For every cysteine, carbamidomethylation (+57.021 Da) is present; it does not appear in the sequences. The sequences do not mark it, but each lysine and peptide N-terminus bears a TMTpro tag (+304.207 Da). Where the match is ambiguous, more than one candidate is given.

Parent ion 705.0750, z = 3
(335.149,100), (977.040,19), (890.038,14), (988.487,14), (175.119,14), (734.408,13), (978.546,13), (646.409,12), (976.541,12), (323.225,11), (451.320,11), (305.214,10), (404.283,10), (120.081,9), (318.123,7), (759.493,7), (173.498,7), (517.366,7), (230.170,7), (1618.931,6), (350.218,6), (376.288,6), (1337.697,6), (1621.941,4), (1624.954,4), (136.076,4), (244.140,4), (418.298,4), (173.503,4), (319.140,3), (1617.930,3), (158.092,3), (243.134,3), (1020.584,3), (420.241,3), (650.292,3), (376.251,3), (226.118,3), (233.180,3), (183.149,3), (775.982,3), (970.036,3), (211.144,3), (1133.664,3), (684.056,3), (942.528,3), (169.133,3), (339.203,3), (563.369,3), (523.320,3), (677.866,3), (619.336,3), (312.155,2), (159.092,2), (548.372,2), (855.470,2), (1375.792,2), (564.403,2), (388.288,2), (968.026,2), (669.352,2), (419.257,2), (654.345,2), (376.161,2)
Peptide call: VIELPLRPQLSLDCR - 99%
Mods: only the fixed ones; Chemical formula: C87[13C]7H162N24[15N]2O26S; Explained intensity: 58%; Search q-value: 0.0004; Protein: Serine/threonine-protein kinase ULK3 (Ulk3, D3ZHP7); Protein's organism: Rattus norvegicus
Assigned peaks: 158.09 y_1-NH3, 175.12 y_1, 183.15 internal-LP-CO, 211.14 internal-LP, 226.12 internal-PQ, 243.13 internal-IE, 305.21 intact tag, 318.12 y_2-NH3, 335.15 y_2, 339.20 internal-PQL, 376.29 a_1, 404.28 b_1, 517.37 b_2, 563.37 b_7 2+, 646.41 b_3, 650.29 y_5, 654.35 internal-PQLSLD, 669.35 y_11-NH3 2+, 677.87 y_11 2+, 734.41 y_12 2+, 759.49 b_4, 775.98 b_11 2+, 855.47 y_14 2+, 890.04 b_13 2+, 988.49 y_8, 1337.70 y_11-NH3

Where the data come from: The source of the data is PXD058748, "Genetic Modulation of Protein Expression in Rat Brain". Species: Rattus norvegicus. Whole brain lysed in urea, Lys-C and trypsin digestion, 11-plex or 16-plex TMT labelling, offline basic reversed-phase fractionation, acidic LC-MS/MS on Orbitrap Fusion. Conditions of this sample: material: whole brain. Proteins were subjected to digestion with trypsin. Fragmentation by HCD; spectra measured on Orbitrap Fusion.